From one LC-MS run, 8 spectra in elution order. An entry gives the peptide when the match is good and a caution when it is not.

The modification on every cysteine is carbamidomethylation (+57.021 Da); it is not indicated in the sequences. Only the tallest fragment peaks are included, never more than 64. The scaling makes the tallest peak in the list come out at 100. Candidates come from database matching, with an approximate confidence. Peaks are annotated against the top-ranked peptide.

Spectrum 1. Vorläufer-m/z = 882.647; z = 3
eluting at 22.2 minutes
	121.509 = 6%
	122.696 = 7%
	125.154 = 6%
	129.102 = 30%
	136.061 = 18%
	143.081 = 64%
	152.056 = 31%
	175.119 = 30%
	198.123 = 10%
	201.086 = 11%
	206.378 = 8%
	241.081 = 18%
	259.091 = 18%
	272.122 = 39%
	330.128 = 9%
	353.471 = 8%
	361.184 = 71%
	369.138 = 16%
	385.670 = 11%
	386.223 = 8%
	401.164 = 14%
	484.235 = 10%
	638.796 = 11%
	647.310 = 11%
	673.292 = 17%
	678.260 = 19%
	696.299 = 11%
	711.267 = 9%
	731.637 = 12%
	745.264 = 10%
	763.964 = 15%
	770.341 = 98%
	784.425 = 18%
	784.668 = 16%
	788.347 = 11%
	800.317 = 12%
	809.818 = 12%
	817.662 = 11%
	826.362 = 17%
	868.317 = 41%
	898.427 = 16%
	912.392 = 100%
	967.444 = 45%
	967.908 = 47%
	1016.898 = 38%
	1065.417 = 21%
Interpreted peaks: 175.12 = y1 +R, 361.18 = y3 +GE, 868.32 = y8, 143.08 = b2 +AA, 272.12 = b3 +E, 401.16 = b4 +E, 673.29 = y7-H3PO4, 770.34 = y8-H3PO4, 385.67 = y8-H3PO4++, 898.43 = y9-H3PO4, 1065.42 = y10-H3PO4, 330.13 = int AEE
Candidate: AAEEQGDDQDS(ph)EKS(ph)KPAGS(ph)DGER - 0.80

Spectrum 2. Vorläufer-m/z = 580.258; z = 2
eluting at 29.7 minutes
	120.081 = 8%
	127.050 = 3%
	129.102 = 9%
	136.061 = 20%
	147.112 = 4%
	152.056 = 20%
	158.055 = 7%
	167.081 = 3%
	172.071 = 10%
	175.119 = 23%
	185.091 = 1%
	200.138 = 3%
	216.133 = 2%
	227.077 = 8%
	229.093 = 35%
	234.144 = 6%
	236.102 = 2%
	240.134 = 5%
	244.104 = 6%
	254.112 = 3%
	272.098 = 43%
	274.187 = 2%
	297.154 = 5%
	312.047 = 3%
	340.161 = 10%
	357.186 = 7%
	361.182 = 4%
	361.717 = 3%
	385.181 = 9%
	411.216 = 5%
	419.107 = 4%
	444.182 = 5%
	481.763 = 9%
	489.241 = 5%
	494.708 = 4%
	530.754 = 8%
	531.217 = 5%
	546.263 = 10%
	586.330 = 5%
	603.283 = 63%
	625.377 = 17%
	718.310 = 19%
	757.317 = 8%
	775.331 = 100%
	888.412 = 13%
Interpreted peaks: 175.12 = y1 +R, 361.18 = y3 +AD, 489.24 = y5 +GA, 546.26 = y6 +G, 603.28 = y7 +G, 718.31 = y8 +D, 775.33 = y9 +G, 888.41 = y10 +I, 158.06 = b2 +(carb)-GG, 272.10 = b3 +N, 385.18 = b4 +I, 757.32 = y9-H2O, 244.10 = a3, 357.19 = a4, 172.07 = int GN
Candidate: (carb)-GGNIGDGGGAADR - 0.85

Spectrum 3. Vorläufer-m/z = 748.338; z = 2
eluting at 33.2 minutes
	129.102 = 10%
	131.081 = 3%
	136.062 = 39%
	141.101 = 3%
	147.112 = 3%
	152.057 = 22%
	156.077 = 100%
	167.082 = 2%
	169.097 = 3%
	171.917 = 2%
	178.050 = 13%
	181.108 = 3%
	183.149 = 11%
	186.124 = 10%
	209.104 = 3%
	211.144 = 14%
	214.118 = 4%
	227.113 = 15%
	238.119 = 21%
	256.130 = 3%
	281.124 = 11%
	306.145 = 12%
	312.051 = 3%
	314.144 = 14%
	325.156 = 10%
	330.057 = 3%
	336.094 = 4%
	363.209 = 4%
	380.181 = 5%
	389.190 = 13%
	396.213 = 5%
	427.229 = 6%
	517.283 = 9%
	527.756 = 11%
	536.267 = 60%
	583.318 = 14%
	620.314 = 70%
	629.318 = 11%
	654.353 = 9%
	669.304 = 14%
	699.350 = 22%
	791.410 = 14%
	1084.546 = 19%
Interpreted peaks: 156.08 = y1 +H, 227.11 = y2 +A, 314.14 = y3 +S, 427.23 = y4 +L, 583.32 = y6 +GV, 654.35 = y7 +A, 791.41 = y8 +H, 396.21 = y8++, 669.30 = y13++, 256.13 = b3 +SAP, 209.10 = y2-H2O, 536.27 = y11-H3PO4++, 620.31 = y13-H3PO4++, 238.12 = b3-H2O, 1084.55 = b12-H3PO4, 131.08 = a2, 699.35 = prec-H3PO4++, 141.10 = int AP-CO, 169.10 = int AP, 336.09 = int PAS(ph)
Candidate: SAPAS(ph)PNHAGVLSAH - 0.98

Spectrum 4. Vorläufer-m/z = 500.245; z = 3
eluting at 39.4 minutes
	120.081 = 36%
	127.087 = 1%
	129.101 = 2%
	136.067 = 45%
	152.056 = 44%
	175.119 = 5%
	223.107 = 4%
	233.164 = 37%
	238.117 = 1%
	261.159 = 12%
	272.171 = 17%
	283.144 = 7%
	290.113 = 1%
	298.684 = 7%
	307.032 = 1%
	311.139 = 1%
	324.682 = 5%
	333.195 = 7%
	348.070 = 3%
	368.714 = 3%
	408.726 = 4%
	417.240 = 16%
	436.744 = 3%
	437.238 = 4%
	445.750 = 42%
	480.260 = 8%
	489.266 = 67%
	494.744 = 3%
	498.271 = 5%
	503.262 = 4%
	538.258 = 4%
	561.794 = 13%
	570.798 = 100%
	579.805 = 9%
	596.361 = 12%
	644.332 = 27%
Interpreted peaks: 175.12 = y1 +R, 272.17 = y2 +P, 596.36 = y5 +PAR, 298.68 = y5++, 538.26 = y10++, 261.16 = b2 +IF, 333.20 = y6-H3PO4++, 368.71 = y7-H3PO4++, 417.24 = y8-H3PO4++, 445.75 = y9-H3PO4++, 489.27 = y10-H3PO4++, 570.80 = y11-H3PO4++, 644.33 = y12-H3PO4++, 233.16 = a2, 283.14 = int FY-CO, 311.14 = int FY, 120.08 = imm F
Candidate: IFYSGPAS(ph)PARPR - 0.99

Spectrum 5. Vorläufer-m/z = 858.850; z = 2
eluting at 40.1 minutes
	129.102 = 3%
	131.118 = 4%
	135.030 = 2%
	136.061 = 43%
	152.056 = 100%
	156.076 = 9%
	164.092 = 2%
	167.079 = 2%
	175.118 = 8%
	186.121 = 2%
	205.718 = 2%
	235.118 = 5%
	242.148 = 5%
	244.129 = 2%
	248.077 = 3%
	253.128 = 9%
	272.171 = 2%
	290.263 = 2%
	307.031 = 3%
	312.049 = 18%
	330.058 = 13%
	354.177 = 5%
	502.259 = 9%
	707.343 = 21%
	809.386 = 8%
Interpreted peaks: 156.08 = y1 +H, 253.13 = y2 +P, 354.18 = y3 +T, 707.34 = y7, 242.15 = b2 +LQ, 235.12 = y2-H2O
Candidate: LQES(ph)PEDMPAGQTPH - 0.90

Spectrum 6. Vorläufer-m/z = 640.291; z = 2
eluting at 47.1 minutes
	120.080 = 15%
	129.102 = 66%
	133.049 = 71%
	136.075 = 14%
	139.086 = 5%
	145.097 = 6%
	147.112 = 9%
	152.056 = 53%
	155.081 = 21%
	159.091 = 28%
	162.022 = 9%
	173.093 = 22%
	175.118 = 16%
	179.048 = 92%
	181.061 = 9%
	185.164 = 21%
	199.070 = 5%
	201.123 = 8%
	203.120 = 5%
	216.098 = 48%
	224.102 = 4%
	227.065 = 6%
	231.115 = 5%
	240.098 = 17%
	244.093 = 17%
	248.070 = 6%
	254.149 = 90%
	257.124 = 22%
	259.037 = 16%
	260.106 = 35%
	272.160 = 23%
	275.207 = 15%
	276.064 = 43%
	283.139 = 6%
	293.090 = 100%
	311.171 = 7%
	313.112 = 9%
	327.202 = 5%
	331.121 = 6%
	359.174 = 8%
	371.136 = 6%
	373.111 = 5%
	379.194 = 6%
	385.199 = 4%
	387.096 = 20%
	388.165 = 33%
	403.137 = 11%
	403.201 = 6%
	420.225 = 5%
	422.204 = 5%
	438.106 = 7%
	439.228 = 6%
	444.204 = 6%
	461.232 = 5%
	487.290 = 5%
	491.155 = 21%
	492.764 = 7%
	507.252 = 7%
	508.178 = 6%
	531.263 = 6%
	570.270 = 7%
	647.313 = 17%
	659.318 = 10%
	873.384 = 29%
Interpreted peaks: 179.05 = y1 +C, 293.09 = y2 +N, 508.18 = y4 +SQ, 173.09 = b2 +AT, 272.16 = b3 +V, 403.20 = b4 +M, 531.26 = b5 +Q, 659.32 = b6 +Q, 276.06 = y2-NH3, 403.14 = y3-H2O, 491.16 = y4-NH3, 155.08 = b2-H2O, 254.15 = b3-H2O, 145.10 = a2, 359.17 = int VMQ, 388.17 = int MQQ
Candidate: ATVMQQLSQNC - 0.99

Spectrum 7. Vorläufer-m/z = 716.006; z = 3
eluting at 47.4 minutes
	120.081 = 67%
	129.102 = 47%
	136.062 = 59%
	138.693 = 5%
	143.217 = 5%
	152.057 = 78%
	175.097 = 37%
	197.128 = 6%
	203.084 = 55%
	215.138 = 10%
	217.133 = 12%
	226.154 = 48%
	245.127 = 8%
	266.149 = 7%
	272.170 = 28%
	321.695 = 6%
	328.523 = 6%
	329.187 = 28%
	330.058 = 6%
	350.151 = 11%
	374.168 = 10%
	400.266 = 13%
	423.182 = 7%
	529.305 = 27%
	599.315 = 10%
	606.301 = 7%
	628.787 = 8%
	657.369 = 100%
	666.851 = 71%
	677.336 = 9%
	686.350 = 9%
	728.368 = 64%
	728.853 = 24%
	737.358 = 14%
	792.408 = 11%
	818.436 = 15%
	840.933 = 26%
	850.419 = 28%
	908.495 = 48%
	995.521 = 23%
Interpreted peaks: 272.17 = y2 +PR, 400.27 = y3 +K, 529.31 = y4 +E, 657.37 = y6 +GA, 329.19 = y6++, 850.42 = y15++, 203.08 = b2 +MA, 350.15 = b3 +F, 737.36 = y14-H3PO4++, 374.17 = int PFE, 599.32 = int PKPFE, 120.08 = imm F
Candidate: MAFPKPFES(ph)SSSIGAEKPR - 0.30; or MAFPKPFESSS(ph)SIGAEKPR - 0.25; or MAFPKPFESS(ph)SSIGAEKPR - 0.20; or MAFPKPFESSSS(ph)IGAEKPR - 0.15
The peaks do not settle the modification site.

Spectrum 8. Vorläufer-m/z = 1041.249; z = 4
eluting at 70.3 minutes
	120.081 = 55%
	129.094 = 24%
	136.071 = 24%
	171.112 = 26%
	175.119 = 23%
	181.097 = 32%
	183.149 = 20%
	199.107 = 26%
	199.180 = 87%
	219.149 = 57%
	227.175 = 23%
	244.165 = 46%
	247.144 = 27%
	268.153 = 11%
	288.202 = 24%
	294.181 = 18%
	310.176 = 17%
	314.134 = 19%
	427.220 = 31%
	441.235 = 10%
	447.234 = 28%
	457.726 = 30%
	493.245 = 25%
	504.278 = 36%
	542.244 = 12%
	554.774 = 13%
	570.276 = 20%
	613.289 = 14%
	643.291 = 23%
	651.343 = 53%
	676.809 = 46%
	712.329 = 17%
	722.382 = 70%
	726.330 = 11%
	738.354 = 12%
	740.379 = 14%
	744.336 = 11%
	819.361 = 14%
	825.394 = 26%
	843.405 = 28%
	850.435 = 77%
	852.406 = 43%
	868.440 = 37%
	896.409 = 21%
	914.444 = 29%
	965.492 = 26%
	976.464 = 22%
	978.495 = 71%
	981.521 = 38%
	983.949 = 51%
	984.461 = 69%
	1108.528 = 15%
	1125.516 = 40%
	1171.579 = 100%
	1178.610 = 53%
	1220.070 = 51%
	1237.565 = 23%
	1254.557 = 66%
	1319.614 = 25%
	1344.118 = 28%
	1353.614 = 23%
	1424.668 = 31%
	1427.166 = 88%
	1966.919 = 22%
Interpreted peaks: 175.12 = y1 +R, 288.20 = y2 +L, 504.28 = y4 +SE, 651.34 = y5 +F, 722.38 = y6 +A, 850.44 = y7 +Q, 978.50 = y8 +Q, 1178.61 = y10 +SL, 247.14 = b2 +VF, 219.15 = a2, 314.13 = int PSE, 427.22 = int PSEI, 643.29 = int PSEITD, 120.08 = imm F
Candidate: VFPSEITDTVAASTAQS(ph)PGM(ox)NLSHSASSLSLQQAFSELR via the M+1 peak - 0.25; or VFPS(ph)EITDTVAASTAQSPGM(ox)NLSHSASSLSLQQAFSELR via the M+1 peak - 0.10; or VFPSEITDTVAAS(ph)TAQSPGM(ox)NLSHSASSLSLQQAFSELR via the M+1 peak - 0.05; or VFPSEIT(ph)DTVAASTAQSPGM(ox)NLSHSASSLSLQQAFSELR via the M+1 peak - 0.05
The peaks do not settle the modification site.

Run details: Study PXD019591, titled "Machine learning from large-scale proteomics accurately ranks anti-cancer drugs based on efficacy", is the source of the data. Taxonomy: Homo sapiens. Experimental condition: material: cancer cell line. The proteins had been digested by trypsin. The instrument was Q Exactive Plus.